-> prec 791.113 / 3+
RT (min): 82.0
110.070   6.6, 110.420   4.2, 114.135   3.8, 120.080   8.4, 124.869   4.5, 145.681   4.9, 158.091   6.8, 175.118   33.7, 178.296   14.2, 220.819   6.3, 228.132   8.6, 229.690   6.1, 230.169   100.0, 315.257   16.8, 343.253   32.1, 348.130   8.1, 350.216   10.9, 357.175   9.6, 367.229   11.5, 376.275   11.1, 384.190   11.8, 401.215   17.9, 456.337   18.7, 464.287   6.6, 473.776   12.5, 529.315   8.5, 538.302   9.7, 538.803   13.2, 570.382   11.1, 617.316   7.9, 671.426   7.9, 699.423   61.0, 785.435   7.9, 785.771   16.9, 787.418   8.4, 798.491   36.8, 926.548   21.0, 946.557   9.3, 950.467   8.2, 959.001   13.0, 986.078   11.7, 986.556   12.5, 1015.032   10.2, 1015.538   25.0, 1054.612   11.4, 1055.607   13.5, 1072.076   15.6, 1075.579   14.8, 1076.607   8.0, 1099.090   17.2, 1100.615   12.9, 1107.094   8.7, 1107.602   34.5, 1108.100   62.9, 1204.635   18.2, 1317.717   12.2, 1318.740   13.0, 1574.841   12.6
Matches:
- [+229.1629]-LLNEVQQLEESTK[+229.1629]PER (99%)
Molecular formula: C97[13C]8H177N25[15N]2O34
Calculated monoisotopic mass: 2370.3160 Da
Explained intensity: 61%
Protein match: DNA repair protein XRCC4 (Xrcc4, Q924T3)
Precursor neutral mass: 2370.317 Da
Order not fixed by the main ion series: S11-K13, P14-E15
Matched peaks: 158.091 y1-NH3+ | 175.118 y1+ | 228.132 int LN | 230.169 tag ion | 315.257 a1+ | 343.253 b1+ | 357.175 int LNE | 384.190 y3-NH3+ | 401.215 y3+ | 456.337 b2+ | 473.776 y6++ | 538.302 y7++ | 570.382 b3+ | 671.426 a4+ | 699.423 b4+ | 785.435 precursor-NH3+++ | 785.771 precursor-NH3+++ isotope | 787.418 y11++ | 798.491 b5+ | 926.548 b6+ | 946.557 y6+ | 986.078 b13++ | 1015.032 y15++ | 1054.612 b7+ | 1055.607 b7+ isotope | 1075.579 y7+ | 1099.090 b15++ | 1204.635 y8+ | 1317.717 y9+

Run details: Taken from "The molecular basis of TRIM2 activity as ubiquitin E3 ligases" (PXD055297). Organisms in this study: Homo sapiens and Mus musculus. Sample details: method: TMT isobaric labelling, high pH reversed-phase fractionation, nanoLC-MS/MS DDA; fraction: fraction 11. The sample was digested using trypsin. Frag. method: HCD.